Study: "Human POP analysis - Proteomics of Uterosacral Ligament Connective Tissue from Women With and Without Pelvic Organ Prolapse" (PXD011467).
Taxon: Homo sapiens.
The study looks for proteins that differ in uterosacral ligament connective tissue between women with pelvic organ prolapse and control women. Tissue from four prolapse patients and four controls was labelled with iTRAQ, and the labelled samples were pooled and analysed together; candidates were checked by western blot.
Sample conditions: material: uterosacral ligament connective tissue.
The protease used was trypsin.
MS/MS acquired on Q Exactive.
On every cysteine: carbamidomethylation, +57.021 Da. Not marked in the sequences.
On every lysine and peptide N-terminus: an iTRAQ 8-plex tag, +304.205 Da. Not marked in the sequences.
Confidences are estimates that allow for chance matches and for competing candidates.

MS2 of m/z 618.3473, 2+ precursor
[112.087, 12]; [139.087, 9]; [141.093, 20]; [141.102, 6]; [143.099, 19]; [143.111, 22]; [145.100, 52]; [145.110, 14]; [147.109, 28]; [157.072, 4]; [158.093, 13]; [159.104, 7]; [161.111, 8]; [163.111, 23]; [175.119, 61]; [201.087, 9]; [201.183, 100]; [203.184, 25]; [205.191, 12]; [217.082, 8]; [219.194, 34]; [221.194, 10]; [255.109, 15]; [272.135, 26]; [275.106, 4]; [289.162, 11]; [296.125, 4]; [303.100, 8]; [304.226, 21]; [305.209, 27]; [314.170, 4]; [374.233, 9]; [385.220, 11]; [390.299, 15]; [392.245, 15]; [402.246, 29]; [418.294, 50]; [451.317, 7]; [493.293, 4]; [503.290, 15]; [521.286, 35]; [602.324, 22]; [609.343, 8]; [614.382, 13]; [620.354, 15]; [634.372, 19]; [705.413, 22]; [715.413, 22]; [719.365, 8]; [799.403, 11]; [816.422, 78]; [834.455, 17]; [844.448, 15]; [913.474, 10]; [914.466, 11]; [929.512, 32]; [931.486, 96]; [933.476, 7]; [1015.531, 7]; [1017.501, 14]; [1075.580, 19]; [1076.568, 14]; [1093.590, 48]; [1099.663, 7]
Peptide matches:
- SEIAELNR, confident
Modifications: only the fixed ones | Precursor mass error: -1.9 ppm | Bond coverage: 7 of 7 | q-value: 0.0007 | Organism: Homo sapiens | Stretches of unproven order: none
Peak identities:
  112.087 imm. R-NH3
  158.093 y1-NH3
  175.119 y1
  272.135 y2-NH3
  289.162 y2
  314.170 int. EIA
  385.220 y3-NH3
  392.245 b1
  402.246 y3
  493.293 a2
  521.286 b2
  602.324 y5
  609.343 precursor-H2O 2+
  634.372 b3
  705.413 b4
  715.413 y6
  834.455 b5
  844.448 y7
  929.512 b6-H2O